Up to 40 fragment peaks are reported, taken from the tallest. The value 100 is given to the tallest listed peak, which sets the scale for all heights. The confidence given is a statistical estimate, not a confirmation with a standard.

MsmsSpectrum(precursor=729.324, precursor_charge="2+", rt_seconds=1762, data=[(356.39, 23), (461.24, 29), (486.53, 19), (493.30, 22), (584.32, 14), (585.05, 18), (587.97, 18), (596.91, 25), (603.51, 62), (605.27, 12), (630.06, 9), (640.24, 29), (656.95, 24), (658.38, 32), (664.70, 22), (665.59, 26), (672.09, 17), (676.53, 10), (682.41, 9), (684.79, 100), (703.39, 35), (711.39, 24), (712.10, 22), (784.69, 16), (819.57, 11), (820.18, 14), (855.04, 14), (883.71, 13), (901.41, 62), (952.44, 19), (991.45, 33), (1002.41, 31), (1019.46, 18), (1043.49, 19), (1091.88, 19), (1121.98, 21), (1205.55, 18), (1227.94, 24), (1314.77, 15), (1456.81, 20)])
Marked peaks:
b_8	658.38
y_9	901.41
b_11-H2O	1002.41
y_11	1043.49
b_14	1205.55
Sequence: GVGSNAATSQM[+15.9949]AGGYA
Certainty: 90%
Monoisotopic mass: 1456.6253 Da
Explained intensity: 17%
Bonds covered: 4 of 15
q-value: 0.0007
Protein match: Plasmolipin (PLLP, Q9Y342)
Protein positions: 167-182
Taxon: Homo sapiens
Observed mass: 1456.633 Da
Stretches of unproven order: G1-N5, S9-G14, Y15-A16

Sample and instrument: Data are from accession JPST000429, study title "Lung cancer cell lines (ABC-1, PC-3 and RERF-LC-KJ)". Species of origin: Homo sapiens. The sample: strain: ABC-1; material: cells; health: lung adenocarcinoma. Digestion enzyme: trypsin. Instrument and fragmentation method: LTQ Orbitrap, CID. Fragment m/z values are accurate only to about 0.5.